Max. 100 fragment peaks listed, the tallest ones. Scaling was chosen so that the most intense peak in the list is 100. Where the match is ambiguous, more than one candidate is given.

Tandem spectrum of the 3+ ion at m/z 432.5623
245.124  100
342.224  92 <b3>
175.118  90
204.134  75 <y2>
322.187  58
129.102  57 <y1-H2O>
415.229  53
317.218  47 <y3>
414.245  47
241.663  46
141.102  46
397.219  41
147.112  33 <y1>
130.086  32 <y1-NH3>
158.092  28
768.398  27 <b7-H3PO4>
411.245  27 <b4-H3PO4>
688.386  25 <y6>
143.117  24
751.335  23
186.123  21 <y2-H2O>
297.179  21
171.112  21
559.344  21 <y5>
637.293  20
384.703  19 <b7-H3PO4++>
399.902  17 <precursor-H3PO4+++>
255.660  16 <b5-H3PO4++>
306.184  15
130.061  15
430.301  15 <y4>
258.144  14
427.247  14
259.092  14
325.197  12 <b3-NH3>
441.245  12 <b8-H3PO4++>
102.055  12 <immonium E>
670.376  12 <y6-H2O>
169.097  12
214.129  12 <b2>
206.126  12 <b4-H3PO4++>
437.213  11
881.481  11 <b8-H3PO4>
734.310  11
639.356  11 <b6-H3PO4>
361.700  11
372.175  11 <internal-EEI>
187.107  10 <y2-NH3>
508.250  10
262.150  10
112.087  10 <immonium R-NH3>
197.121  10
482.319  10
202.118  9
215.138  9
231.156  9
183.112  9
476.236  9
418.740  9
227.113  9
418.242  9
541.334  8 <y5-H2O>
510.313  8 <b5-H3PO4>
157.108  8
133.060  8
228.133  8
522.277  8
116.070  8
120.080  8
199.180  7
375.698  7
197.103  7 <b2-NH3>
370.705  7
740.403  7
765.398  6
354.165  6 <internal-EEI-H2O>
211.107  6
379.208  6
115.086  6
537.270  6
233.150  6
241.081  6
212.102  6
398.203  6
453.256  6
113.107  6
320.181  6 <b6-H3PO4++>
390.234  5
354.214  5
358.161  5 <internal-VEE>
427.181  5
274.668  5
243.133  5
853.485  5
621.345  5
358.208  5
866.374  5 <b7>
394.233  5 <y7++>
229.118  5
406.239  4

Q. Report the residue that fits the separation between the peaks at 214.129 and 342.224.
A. The peaks are 128.095 apart, matching lysine (K) with residue mass 128.095.

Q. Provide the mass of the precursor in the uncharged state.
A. It is 1294.665 Da, since (m/z − 1.00728) × 3 gives that value.

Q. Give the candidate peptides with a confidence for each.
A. RGKS[Phospho]VEEILGK
Match confidence: very high
Lower-ranked matches: none

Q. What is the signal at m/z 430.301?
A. You are looking at y4 at m/z 430.301, which corresponds to the last 4 residues (ILGK), charge 1+.

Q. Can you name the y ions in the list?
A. y1, y2, y3, y4, y5, y6 and y7.